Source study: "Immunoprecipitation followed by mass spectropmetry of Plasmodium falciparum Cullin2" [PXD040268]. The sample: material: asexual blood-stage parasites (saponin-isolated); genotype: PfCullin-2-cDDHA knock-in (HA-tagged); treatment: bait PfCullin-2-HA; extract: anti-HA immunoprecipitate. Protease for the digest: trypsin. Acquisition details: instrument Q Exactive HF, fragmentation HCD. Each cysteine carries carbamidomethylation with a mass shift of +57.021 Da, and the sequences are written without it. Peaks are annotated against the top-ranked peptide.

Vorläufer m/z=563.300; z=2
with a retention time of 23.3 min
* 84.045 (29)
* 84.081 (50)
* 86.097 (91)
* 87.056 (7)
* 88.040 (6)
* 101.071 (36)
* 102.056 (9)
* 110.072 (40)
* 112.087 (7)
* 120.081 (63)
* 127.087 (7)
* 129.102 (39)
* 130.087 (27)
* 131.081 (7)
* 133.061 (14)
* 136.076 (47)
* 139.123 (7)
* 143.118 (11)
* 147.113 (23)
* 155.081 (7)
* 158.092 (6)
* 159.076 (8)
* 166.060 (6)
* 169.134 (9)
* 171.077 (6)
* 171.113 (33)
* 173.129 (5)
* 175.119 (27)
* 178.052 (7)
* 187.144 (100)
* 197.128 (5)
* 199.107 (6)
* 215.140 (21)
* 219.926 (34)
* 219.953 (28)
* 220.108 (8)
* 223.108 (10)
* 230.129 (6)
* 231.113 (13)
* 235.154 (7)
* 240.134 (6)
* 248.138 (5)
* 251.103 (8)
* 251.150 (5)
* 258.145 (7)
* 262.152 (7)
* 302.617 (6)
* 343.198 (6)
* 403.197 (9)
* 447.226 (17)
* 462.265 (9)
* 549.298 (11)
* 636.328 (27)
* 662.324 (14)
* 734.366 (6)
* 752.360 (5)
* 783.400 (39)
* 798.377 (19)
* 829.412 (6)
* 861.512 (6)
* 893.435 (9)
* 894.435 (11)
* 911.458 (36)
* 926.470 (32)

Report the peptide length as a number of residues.
Residues: 10.

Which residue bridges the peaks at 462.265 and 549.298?
The gap is 87.033, which matches serine (S), residue mass 87.032.

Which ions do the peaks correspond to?
175.119 -> y1+ | 262.152 -> y2+ | 462.265 -> y4+ | 549.298 -> y5+ | 636.328 -> y6+ | 783.400 -> y7+ | 911.458 -> y8+ | 215.140 -> b2+ | 343.198 -> b3+ | 158.092 -> y1-NH3+ | 893.435 -> y8-H2O+ | 894.435 -> y8-NH3+ | 447.226 -> y8-H2O++ | 197.128 -> b2-H2O+ | 187.144 -> a2+ | 84.045 -> Imm-Q-NH3 | 86.097 -> Imm-L/I | 101.071 -> Imm-Q | 112.087 -> Imm-R-NH3 | 120.081 -> Imm-F

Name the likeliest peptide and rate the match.
  TIQFSSSLSR, 0.99